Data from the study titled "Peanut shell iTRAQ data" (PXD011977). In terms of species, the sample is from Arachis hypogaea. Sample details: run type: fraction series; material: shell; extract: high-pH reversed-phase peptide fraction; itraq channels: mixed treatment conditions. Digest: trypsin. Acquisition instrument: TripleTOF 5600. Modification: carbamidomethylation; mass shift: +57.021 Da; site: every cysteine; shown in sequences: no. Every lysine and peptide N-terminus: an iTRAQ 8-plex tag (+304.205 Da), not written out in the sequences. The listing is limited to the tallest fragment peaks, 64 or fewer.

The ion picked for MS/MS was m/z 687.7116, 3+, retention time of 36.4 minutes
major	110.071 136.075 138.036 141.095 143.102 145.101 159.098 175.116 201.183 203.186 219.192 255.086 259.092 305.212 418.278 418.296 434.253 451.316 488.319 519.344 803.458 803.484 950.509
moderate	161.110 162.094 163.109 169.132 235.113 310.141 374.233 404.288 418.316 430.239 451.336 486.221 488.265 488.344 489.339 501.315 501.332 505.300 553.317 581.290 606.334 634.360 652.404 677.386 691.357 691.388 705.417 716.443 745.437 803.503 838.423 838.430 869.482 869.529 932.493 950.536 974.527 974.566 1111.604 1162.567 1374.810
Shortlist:
1. LTPETQHFSLDSLLR | confident
Calculated mass: 2060.1209 Da; Share of listed intensity explained: 28%; Bonds covered: 9 of 14; Protein match: Acyl-CoA dehydrogenase IBR3 (Ahy_Scaffold6g108257, A0A444WQ05); Species: Arachis hypogaea; Order not fixed by the main ion series: P3-E4, T5-Q6, L10-D11, S12-L14
Peak annotations: immonium H (110.071), b1 (418.296), y4 (488.319), b2 (519.344), tag ion (305.212), y1 (175.116), y7 (803.458), b2-H2O (501.332), b4 (745.437), y8 (950.536), y6 (716.443), b6 (974.527), b7 (1111.604)